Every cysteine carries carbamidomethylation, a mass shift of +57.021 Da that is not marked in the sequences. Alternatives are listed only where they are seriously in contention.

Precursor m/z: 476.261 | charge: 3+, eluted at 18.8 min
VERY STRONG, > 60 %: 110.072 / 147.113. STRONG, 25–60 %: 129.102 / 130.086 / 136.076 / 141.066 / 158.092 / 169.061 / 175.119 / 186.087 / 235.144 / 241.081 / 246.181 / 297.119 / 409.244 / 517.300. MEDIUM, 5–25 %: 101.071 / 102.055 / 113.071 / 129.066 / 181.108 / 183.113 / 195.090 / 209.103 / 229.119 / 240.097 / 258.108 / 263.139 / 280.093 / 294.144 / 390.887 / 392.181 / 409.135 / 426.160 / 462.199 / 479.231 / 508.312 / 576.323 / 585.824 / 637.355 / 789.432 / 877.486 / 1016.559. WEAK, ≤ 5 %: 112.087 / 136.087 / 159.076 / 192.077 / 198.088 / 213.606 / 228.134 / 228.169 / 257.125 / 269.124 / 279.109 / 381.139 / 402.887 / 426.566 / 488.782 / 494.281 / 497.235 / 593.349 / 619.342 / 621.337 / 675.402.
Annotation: y1 at 175.12, y3 at 494.28, y4 at 593.35, y8++ at 488.78, y9++ at 517.30, y10++ at 585.82, y10+++ at 390.89, y11++ at 621.34, b2 at 186.09, b3 at 257.13, y4-NH3 at 576.32, y5-NH3 at 675.40, y6-NH3 at 789.43, y9-NH3 at 1016.56, b2-NH3 at 169.06, b3-NH3 at 240.10, a2 at 158.09, internal-GGL at 228.13, imm. H at 110.07, imm. R-NH3 at 112.09, imm. Y at 136.08
Proposed peptide: NAAHGGLNVVYRR (99%)
Monoisotopic mass: 1425.7589 Da | Intensity explained: 39% | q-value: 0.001 | Measured neutral mass: 1425.761 Da | Residues whose order the peaks leave open: N1-A2, G6-V9, Y11-R12

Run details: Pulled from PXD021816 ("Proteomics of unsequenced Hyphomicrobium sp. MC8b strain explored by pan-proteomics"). Sample origin: Hyphomicrobium sp. MC8b. Sample details: strain: MC8b; material: cells; medium: mineral minimal medium; time: exponential phase; genome: PRJEB40967. The enzyme used for digestion was trypsin. Instrument used: Q Exactive HF.